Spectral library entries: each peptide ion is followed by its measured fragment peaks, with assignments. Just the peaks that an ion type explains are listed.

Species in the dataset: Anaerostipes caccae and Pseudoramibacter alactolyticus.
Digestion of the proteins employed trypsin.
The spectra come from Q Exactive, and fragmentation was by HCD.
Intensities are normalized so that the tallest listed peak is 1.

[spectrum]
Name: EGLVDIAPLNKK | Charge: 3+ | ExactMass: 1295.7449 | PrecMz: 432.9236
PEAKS
599.388/1.000 y5
201.124/0.707 int DI-CO
670.426/0.535 y6
300.197/0.365 y5++
229.118/0.360 int DI
129.102/0.261 y1-H2O
389.251/0.189 y3
449.771/0.177 y8++
502.335/0.175 y4
496.240/0.161 b5-H2O
453.283/0.161 int PLNK
243.146/0.156 int NK
215.103/0.147 int VD
335.716/0.141 y6++
381.213/0.141 b4-H2O
300.156/0.138 b3
898.537/0.129 y8
169.061/0.127 b2-H2O
147.113/0.126 y1
328.187/0.123 int LVD
325.188/0.115 int PLN
102.055/0.115 a1
514.252/0.110 b5
143.118/0.108 int GL-CO
282.145/0.104 b3-H2O
183.149/0.084 int PL-CO
275.207/0.084 y2
157.133/0.080 int IA-CO
499.304/0.075 y9++
130.086/0.070 y1-NH3
211.144/0.068 int PL
187.072/0.067 b2
187.109/0.057 int VD-CO
185.129/0.056 int IA
582.361/0.055 y5-NH3
169.098/0.052 int AP
372.224/0.048 y3-NH3
392.257/0.046 y7++
399.224/0.042 b4
371.231/0.041 a4
171.114/0.037 int GL
653.404/0.034 y6-NH3
627.329/0.033 b6
Confidence: 99%

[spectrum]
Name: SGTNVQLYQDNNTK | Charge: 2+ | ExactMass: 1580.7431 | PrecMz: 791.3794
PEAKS
882.394/1.000 y7
995.473/0.779 y8
1123.538/0.733 y9
1106.517/0.543 b10
459.219/0.444 b5
591.270/0.351 y5
719.334/0.345 y6
442.193/0.287 b5-NH3
216.097/0.267 int TN
342.141/0.263 b4-H2O
476.245/0.254 y4
431.227/0.245 a5
360.151/0.219 b4
1222.603/0.207 y10
343.125/0.188 b4-NH3
228.098/0.185 b3-H2O
441.212/0.170 b5-H2O
570.254/0.157 b6-NH3
702.314/0.155 y6-NH3
186.123/0.145 int NV-CO
242.150/0.141 int QL
246.109/0.138 b3
1105.525/0.137 y9-H2O
978.462/0.134 y8-NH3
129.102/0.119 y1-H2O
569.271/0.115 b6-H2O
362.205/0.105 y3
683.338/0.104 b7-NH3
214.118/0.091 int NV
198.087/0.088 int TN-H2O
145.060/0.087 b2
228.134/0.087 int VQ
147.112/0.087 y1
701.328/0.085 y6-H2O
1089.485/0.082 b10-NH3
372.187/0.079 int GTNV
136.075/0.076 imm Y
342.178/0.076 int NVQ
248.160/0.073 y2
330.139/0.068 int NNT
315.165/0.067 int TNV
Confidence: 99%